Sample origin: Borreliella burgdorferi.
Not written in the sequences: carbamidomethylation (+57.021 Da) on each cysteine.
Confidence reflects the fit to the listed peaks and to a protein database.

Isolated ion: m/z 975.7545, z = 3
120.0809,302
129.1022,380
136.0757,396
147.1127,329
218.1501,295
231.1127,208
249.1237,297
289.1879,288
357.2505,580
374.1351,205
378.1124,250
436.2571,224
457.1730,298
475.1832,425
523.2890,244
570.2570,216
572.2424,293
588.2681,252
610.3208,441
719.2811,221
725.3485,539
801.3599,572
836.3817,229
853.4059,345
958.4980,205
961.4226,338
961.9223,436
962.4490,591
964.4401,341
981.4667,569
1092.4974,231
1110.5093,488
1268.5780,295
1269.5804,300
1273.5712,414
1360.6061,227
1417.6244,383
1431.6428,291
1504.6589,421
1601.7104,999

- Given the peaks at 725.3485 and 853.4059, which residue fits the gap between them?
  The gap is 128.0574, which matches glutamine (Q), residue mass 128.0586.

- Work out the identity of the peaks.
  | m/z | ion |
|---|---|
| 147.1127 | y1 |
| 218.1501 | y2 |
| 289.1879 | y3 |
| 436.2571 | y4 |
| 523.2890 | y5 |
| 610.3208 | y6 |
| 725.3485 | y7 |
| 853.4059 | y8 |
| 981.4667 | y9 |
| 1110.5093 | y10 |
| 1273.5712 | y11 |
| 1360.6061 | y12 |
| 1417.6244 | y13 |
| 1504.6589 | y14 |
| 1601.7104 | y15 |
| 801.3599 | y15 2+ |
| 129.1022 | y1-H2O |
| 836.3817 | y8-NH3 |
| 964.4401 | y9-NH3 |
| 1092.4974 | y10-H2O |
| 374.1351 | b3-H2O |
| 475.1832 | b4-H2O |
| 588.2681 | b5-H2O |
| 249.1237 | a2 |
| 120.0809 | F immonium |
| 136.0757 | Y immonium |

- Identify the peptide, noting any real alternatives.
  1. EFDTLM[+15.9949]SGNQNAPSGSYEQQDSSFAAK (confident, 99%)

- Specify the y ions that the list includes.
  y1, y2, y3, y4, y5, y6, y7, y8, y9, y10, y11, y12, y13, y14 and y15.